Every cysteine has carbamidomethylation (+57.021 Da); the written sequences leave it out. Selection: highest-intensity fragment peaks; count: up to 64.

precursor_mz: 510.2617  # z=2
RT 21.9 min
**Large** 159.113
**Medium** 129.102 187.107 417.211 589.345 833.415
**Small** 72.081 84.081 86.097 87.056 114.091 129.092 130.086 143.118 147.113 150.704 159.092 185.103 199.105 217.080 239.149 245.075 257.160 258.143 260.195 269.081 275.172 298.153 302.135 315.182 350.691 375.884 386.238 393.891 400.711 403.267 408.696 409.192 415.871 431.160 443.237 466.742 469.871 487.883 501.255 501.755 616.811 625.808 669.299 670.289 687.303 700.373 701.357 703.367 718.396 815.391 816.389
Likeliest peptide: SVDEWKQK, probability 99%
Modified residues: none
Theoretical neutral mass: 1018.5084 Da
Bonds covered: 7 of 7
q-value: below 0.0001
From protein: Lipoprotein (BATR1942_13620, A0ABN3ZDF2)
Position in protein: 332-339
Species: Bacillus atrophaeus
Annotated peaks: 147.113: y1 +K | 275.172: y2 +Q | 403.267: y3 +K | 589.345: y4 +W | 718.396: y5 +E | 833.415: y6 +D | 417.211: y6++ | 466.742: y7++ +V | 187.107: b2 +SV | 302.135: b3 +D | 129.102: y1-H2O | 130.086: y1-NH3 | 257.160: y2-H2O | 258.143: y2-NH3 | 386.238: y3-NH3 | 700.373: y5-H2O | 701.357: y5-NH3 | 350.691: y5-H2O++ | 816.389: y6-NH3 | 408.696: y6-NH3++ | 159.113: a2 | 501.255: parent-H2O++ | 217.080: internal DE-CO | 245.075: internal DE | 315.182: internal WK | 431.160: internal DEW | 443.237: internal WKQ | 72.081: V immonium | 84.081: K-NH3 immonium | 159.092: W immonium | 501.755: parent-H2O++ 13C

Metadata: Sample origin: Bacillus atrophaeus ATCC 9372. Digestion of the proteins employed trypsin. Measured on Q Exactive HF.